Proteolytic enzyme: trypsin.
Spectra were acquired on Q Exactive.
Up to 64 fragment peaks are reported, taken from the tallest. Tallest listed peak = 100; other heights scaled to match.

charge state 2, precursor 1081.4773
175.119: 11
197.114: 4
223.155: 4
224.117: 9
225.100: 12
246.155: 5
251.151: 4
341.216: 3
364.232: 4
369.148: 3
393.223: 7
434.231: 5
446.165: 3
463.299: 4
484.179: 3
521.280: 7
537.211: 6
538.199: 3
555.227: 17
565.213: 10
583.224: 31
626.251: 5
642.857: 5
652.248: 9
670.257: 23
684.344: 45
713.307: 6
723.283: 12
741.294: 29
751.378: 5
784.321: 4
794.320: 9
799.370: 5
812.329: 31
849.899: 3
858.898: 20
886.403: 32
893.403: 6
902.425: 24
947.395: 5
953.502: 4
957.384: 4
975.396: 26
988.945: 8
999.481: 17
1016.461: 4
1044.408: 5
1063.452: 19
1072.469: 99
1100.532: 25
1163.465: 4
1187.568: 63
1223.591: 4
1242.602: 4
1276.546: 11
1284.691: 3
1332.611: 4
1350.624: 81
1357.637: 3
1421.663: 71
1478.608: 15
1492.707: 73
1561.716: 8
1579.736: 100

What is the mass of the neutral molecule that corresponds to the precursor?
2160.940 Da, obtained as 2 × (m/z − 1.00728).

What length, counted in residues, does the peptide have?
It contains 19 residues.

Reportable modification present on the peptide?
The answer is no.

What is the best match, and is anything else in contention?
#1 WGDSHSAAYSTLSDYQFAR | 98%

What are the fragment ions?
175.12  y1
225.10  int SH
246.16  y2
393.22  y3
446.17  b4
521.28  y4
555.23  a5
565.21  b5-H2O
583.22  b5
652.25  b6-H2O
670.26  b6
684.34  y5
723.28  b7-H2O
741.29  b7
794.32  b8-H2O
799.37  y6
812.33  b8
849.90  y15-H2O^2+
858.90  y15^2+
886.40  y7
893.40  y16-H2O^2+
902.43  y16^2+
947.40  a9
957.38  b9-H2O
975.40  b9
999.48  y8
1044.41  b10-H2O
1072.47  p-H2O^2+
1100.53  y9
1163.47  b11
1187.57  y10
1276.55  b12
1332.61  y11-H2O
1350.62  y11
1421.66  y12
1478.61  b14
1492.71  y13
1561.72  y14-H2O
1579.74  y14

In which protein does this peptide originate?
Methylenetetrahydrofolate reductase (NADH) 1 (MTHFR1, Q9SE60), residues 354 to 372; it is shared, with other genes numbering 1.